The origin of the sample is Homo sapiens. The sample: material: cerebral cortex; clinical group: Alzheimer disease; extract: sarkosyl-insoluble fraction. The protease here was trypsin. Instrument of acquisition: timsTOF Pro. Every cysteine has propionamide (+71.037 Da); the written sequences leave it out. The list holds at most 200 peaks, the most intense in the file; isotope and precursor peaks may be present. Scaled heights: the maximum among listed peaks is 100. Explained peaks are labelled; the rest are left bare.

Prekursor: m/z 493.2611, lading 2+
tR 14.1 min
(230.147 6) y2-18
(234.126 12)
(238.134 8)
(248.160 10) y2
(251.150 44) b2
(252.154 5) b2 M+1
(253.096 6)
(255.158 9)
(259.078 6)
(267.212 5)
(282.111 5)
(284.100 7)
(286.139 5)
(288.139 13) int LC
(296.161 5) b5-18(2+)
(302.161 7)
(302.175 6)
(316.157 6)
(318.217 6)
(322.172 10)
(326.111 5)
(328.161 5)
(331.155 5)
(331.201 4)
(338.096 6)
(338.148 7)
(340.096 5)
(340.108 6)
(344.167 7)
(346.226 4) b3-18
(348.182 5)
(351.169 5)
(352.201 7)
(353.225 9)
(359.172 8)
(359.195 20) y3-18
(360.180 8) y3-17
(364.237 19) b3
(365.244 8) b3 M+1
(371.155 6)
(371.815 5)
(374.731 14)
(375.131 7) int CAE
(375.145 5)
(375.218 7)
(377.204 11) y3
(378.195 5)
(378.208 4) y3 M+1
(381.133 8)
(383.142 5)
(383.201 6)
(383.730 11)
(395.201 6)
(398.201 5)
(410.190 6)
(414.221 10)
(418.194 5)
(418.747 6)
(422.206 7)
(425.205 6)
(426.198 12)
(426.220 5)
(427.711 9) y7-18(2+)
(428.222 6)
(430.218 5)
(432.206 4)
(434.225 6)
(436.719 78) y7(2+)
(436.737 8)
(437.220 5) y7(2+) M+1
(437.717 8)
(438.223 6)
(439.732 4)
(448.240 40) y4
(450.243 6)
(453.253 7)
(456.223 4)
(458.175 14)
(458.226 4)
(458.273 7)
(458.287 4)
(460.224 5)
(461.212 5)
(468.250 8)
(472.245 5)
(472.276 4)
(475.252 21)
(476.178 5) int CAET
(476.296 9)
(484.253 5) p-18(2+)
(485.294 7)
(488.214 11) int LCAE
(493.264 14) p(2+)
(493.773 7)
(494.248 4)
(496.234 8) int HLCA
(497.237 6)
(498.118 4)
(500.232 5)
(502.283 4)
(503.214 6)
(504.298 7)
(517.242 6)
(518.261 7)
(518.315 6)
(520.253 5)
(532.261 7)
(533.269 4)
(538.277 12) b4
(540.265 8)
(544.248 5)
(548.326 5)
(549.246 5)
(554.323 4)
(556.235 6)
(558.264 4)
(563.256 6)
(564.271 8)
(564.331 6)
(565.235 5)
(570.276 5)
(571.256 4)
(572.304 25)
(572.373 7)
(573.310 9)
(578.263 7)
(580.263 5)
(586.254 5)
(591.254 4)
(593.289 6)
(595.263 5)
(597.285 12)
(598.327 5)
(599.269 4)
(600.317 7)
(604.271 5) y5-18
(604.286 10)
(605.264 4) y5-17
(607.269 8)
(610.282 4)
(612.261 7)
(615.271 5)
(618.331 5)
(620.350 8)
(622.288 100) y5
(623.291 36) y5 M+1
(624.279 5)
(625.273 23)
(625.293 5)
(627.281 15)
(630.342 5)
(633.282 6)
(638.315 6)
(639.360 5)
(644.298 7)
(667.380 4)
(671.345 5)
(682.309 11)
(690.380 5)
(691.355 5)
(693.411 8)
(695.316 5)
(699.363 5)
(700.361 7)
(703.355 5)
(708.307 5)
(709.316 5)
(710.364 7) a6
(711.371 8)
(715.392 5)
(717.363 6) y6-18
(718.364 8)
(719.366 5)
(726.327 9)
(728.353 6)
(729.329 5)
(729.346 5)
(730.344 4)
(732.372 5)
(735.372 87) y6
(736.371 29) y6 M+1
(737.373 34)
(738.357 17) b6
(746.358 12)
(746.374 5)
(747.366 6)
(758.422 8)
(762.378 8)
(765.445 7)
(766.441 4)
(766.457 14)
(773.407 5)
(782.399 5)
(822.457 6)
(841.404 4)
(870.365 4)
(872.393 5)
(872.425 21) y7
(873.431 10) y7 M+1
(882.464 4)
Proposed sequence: LHLCAETK
P(correct): 99%
PTMs: only the fixed ones | Formula: C42H72N12O13S | Monoisotopic mass: 984.5063 Da | Error: +1.4 ppm | Share of listed intensity explained: 38% | Bond coverage: 6 of 7 | Organism: Homo sapiens | Measured neutral mass: 984.508 Da